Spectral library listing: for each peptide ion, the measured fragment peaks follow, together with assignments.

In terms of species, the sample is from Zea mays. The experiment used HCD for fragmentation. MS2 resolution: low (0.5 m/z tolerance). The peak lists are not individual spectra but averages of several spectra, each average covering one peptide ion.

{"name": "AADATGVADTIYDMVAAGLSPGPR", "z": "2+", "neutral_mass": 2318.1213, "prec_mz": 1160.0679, "data": [[1333.75, 100, "y13"], [1334.80, 66, "y13 isotope"], [825.58, 65, "y9"], [426.29, 58, "y4"], [683.44, 54, "y7"], [1055.70, 54, "y11"], [1734.92, 49, "y17 isotope"], [513.41, 49, "y5"], [1547.92, 48, "y15"], [1733.94, 47, "y17"], [1170.68, 42, "y12"], [1662.96, 40, "y16"], [754.59, 39, "y8"], [1548.92, 34, "y15 isotope"], [1446.84, 32, "y14"], [924.60, 30, "y10"], [487.31, 26, "b6"], [1287.83, 25], [258.16, 25, "b3"], [1200.73, 25], [1447.86, 23, "y14 isotope"], [1056.81, 23, "y11 isotope"], [826.54, 23, "y9 isotope"], [568.30, 22, "b7-H2O"], [586.37, 21, "b7"], [1199.68, 20], [1663.95, 20, "y16 isotope"], [469.28, 19, "b6-H2O"], [1735.95, 19], [497.48, 18], [409.31, 18, "y4-NH3"], [1171.69, 18, "y12 isotope"], [755.51, 17, "y8 isotope"], [540.40, 17], [684.48, 17, "y7 isotope"], [412.27, 16, "b5-H2O"], [1335.86, 16], [515.39, 15], [329.26, 15, "b4 or y3"], [427.27, 15, "y4 isotope"], [398.23, 15], [270.21, 14], [301.31, 14, "a4"], [925.58, 14, "y10 isotope"], [400.27, 14], [1286.80, 14], [1889.89, 14, "y19"], [855.50, 13, "b10-H2O"], [569.32, 13], [430.33, 13, "b5"], [383.30, 13], [470.28, 12], [212.14, 12], [541.36, 12], [1549.93, 12], [341.30, 11], [558.51, 11], [288.23, 11], [1890.90, 11, "y19 isotope"], [626.43, 10, "y6"], [444.25, 10], [1288.79, 10], [514.43, 10, "y5 isotope"], [1400.88, 10]]}
ID confidence: secure

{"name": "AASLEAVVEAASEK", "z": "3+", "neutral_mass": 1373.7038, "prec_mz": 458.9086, "data": [[634.24, 100, "y6"], [201.08, 77], [505.21, 76, "y5"], [733.34, 57, "y7"], [434.20, 57, "y4"], [173.11, 47], [159.03, 42], [635.22, 34, "y6 isotope"], [454.15, 31], [401.10, 27], [199.07, 25], [230.08, 25, "b3"], [525.24, 24, "b6-H2O"], [472.18, 23, "b5"], [543.25, 23, "b6"], [314.12, 22], [243.03, 22], [254.03, 21], [300.06, 21], [240.23, 21], [330.09, 20], [299.13, 16], [239.06, 14], [617.19, 13, "y12++ or y6-NH3"], [498.16, 12], [440.19, 12], [526.25, 12], [283.08, 11], [284.12, 10], [215.15, 10], [399.10, 9], [315.09, 9], [413.17, 9], [452.20, 8, "y9++"], [473.13, 7, "b5 isotope"], [280.09, 6], [356.06, 6], [542.34, 3]]}
ID confidence: secure

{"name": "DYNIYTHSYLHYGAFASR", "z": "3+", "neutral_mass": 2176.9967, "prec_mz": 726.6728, "data": [[771.51, 100, "y7"], [159.10, 99], [251.17, 96, "a2"], [680.03, 92], [895.56, 85], [908.56, 74, "y8"], [608.40, 72, "y6"], [1211.68, 68], [393.21, 64, "b3"], [136.12, 59, "imm. Y"], [780.58, 57], [836.93, 56, "y14++"], [643.50, 56], [1271.65, 54, "y11"], [572.44, 54], [1358.77, 52], [894.59, 51], [705.02, 50, "y12++"], [606.39, 47], [636.45, 46], [755.60, 46, "y13++"], [1008.70, 44], [837.70, 44], [917.14, 40], [170.07, 40], [893.72, 38, "y15++"], [175.20, 38, "y1"], [248.11, 35], [455.00, 32], [772.51, 32, "y7 isotope"], [766.60, 31], [279.12, 31, "b2"], [950.77, 30, "y16++"], [1184.62, 29, "y10"], [1023.71, 29], [671.01, 28], [200.23, 28], [765.57, 28], [563.06, 28], [228.18, 28], [133.60, 28], [781.60, 28], [793.60, 28], [1021.66, 27, "y9"], [609.40, 27, "y6 isotope"], [157.11, 27, "y1-H2O"], [430.25, 27], [1007.64, 26], [602.44, 26], [706.05, 26], [1359.82, 25], [827.90, 25], [347.14, 25], [302.16, 25], [622.53, 24], [820.52, 24], [736.46, 24], [501.44, 24], [673.33, 24], [565.42, 23], [896.64, 23], [909.49, 23, "y8 isotope"], [695.62, 23, "b11-H2O++"], [1137.69, 23]]}
ID confidence: secure